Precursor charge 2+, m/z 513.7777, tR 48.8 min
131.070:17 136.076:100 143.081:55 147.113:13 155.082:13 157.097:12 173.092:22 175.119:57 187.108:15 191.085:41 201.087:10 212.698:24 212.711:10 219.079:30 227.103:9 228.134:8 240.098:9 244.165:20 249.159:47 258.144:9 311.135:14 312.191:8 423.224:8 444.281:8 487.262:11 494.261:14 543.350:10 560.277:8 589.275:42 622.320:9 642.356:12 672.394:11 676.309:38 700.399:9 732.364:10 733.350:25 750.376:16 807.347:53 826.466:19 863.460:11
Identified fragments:
147.113 y1
173.092 a2
201.087 b2
240.098 b3-H2O
244.165 y2
444.281 y4
543.350 y5
672.394 y6
826.466 y8
Best candidate: AEGPEVSLPK
Estimated probability: 90%
Other candidates: none in contention
Modifications: none | Molecular formula: C45H75N11O16 | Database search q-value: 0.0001 | Protein: AHNAK nucleoprotein (Ahnak, E9Q616) | Organism: Mus musculus | Measured neutral mass: 1025.541 Da | Stretches of unproven order: A1-E2, G3-P4, S7-L8

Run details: The sample was obtained from Mus musculus. Recorded for this sample: strain: AML12; material: hepatocyte cell line cells; genotype: doxycycline-inducible Uhrf2-BioID; treatment: doxycycline + MG-132; dose: doxycycline 10 ug/ml, MG-132 5 uM; medium: DMEM, 10% FBS, 1% penicillin/streptomycin, 50 uM biotin; extract: streptavidin pull-down of biotinylated proteins. The digesting enzyme was trypsin. Note that the instrument was Q Exactive HF.